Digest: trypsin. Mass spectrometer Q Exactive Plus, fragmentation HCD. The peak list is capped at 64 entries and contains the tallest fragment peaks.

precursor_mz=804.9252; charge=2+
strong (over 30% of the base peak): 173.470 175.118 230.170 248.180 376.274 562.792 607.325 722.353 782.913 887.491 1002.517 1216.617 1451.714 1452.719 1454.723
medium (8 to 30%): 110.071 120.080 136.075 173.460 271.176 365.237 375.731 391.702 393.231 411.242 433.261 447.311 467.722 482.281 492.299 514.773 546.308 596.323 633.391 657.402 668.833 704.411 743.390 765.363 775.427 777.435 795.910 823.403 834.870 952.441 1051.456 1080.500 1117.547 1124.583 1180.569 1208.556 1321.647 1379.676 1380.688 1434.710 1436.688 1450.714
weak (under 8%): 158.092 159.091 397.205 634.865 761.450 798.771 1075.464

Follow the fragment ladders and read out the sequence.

The precursor has m/z 804.9252 and charge 2+, which gives a neutral mass of 1607.836 Da.

y series, read from the C-terminus, starting from water plus a proton (19.018):
y1 175.118: +156.100 = R
y ion 657.402: +482.284 = a stretch of undetermined residues
y ion 887.491: +230.089 = a gap (could be E + T, or M + V, in either order)
y ion 1002.517: +115.026 = D
y ion 1117.547: +115.030 = D
y ion 1216.617: +99.070 = V
Spacing between the final y ion and MH+: 392.23 = Y with the terminal +229.16

With a proton (1.007) as the starting point, the b ladder from the N-terminus reads:
b1 393.231: +392.224 = Y with the terminal +229.16
b2 492.299: +99.068 = V
b3 607.325: +115.026 = D
b4 722.353: +115.028 = D
b5 823.403: +101.050 = T
b6 952.441: +129.038 = E
b7 1080.500: +128.059 = Q
b8 1208.556: +128.056 = Q
b9 1321.647: +113.091 = L/I
From the final b ion to the whole peptide (MH+ minus water): 269.19 = a gap (could be L/I + R, in either order)

Across the two ladders, b 1321.647 to the complement of y 175.118: 113.09 = L/I

Peptide: [TMT6plex]-YVDDTEQQLLR | calculated mass: 1607.836 Da. The ladders do not distinguish L from I.

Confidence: confident
Assigned peaks: 230.170 tag ion | 887.491 y7 | 1002.517 y8 | 722.353 b4 | 607.325 b3 | 175.118 y1 | 1216.617 y10 | 795.910 precursor-H2O²⁺ | 952.441 b6 | 657.402 y5 | 393.231 b1 | 1208.556 b8 | 1117.547 y9 | 1080.500 b7 | 365.237 a1 | 823.403 b5 | 1434.710 b10 | 492.299 b2 | 136.075 immonium Y | 1321.647 b9 | 271.176 y2-NH3 | 1180.569 a8 | 158.092 y1-NH3